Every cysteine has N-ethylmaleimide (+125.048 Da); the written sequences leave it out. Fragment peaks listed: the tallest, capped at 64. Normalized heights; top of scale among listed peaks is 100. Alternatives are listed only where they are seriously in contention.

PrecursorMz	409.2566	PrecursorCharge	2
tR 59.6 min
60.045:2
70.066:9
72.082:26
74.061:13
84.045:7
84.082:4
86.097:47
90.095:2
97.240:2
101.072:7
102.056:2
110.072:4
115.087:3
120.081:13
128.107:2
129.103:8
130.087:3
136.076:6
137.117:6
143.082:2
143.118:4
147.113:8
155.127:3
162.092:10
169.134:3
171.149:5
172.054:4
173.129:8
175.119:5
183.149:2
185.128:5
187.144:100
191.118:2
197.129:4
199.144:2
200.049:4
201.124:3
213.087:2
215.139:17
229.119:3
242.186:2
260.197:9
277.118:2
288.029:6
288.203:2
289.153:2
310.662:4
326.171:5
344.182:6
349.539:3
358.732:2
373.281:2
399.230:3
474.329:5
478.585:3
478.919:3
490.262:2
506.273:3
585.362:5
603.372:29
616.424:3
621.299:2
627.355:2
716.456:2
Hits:
1) TIETILK | near certain, 99%
PTMs: none
Chemical formula: C37H68N8O12
Mass error: +3.6 ppm
Explained intensity: 59%
Bond coverage: 6 of 6
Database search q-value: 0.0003
Protein: Ribosomal protein S6 kinase (S6k, P91656)
Annotated peaks: 74.061 is a1, 84.045 is immonium E-H2O, 84.082 is immonium K-NH3, 86.097 is immonium L/I, 102.056 is immonium E, 129.103 is y1-H2O, 130.087 is y1-NH3, 147.113 is y1, 187.144 is a2, 197.129 is b2-H2O, 215.139 is b2, 242.186 is y2-H2O, 260.197 is y2, 326.171 is b3-H2O, 344.182 is b3, 358.732 is y6++, 373.281 is y3, 474.329 is y4, 585.362 is y5-H2O, 603.372 is y5, 716.456 is y6

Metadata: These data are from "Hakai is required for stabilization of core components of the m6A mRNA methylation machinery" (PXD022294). The sample under study is from Drosophila melanogaster. Sample details: strain: S2R+; material: cells; silac mix: Hakai knockdown (heavy) vs lacZ control knockdown (light), forward. For digestion, trypsin was used. Data were collected with HCD fragmentation on Q Exactive Plus.